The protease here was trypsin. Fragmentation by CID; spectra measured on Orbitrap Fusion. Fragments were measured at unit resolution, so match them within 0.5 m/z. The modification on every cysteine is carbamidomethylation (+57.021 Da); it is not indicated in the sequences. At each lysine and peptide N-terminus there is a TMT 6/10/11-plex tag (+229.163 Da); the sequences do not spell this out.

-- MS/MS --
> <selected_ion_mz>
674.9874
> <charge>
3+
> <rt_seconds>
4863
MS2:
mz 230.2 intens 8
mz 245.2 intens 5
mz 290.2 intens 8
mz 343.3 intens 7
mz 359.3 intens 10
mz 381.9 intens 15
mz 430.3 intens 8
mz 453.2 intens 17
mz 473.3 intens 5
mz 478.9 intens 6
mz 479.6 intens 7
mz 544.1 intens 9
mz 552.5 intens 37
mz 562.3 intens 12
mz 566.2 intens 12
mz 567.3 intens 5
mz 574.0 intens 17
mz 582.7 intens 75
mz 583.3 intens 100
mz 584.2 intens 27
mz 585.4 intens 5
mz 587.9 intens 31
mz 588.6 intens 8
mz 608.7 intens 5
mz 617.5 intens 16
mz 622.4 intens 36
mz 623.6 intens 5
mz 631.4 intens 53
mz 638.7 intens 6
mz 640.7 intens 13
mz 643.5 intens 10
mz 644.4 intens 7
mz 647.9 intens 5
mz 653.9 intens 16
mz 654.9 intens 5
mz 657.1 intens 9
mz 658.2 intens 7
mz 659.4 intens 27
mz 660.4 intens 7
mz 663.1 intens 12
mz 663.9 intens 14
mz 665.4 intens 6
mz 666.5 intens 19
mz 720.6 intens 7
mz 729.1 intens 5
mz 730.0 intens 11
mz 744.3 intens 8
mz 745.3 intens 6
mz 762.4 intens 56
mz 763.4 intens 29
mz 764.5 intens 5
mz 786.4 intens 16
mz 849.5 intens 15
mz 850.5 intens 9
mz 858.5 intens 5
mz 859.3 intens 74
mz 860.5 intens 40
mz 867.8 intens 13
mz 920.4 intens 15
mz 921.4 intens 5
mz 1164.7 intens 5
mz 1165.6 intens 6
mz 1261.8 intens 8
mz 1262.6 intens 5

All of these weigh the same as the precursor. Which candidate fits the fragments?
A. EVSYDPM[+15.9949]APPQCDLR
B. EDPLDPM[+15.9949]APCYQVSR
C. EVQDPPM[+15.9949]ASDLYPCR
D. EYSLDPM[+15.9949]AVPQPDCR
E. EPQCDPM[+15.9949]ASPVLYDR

Selected: E, EPQCDPM[+15.9949]ASPVLYDR.

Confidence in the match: 0.99
What each peak is: 290.2 -> y2; 453.2 -> y3; 566.2 -> y4; 665.4 -> y5; 762.4 -> y6; 381.9 -> y6 2+; 849.5 -> y7; 920.4 -> y8; 583.3 -> y10 2+; 640.7 -> y11 2+; 359.3 -> b1; 744.3 -> b4; 859.3 -> b5; 430.3 -> b5 2+; 552.5 -> b7 2+; 587.9 -> b8 2+; 631.4 -> b9 2+; 786.4 -> b12 2+; 867.8 -> b13 2+; 574.0 -> y10-H2O 2+; 622.4 -> b9-H2O 2+; 858.5 -> b13-H2O 2+; 763.4 -> y6 M+1; 850.5 -> y7 M+1; 860.5 -> b5 M+1; 921.4 -> y8 M+1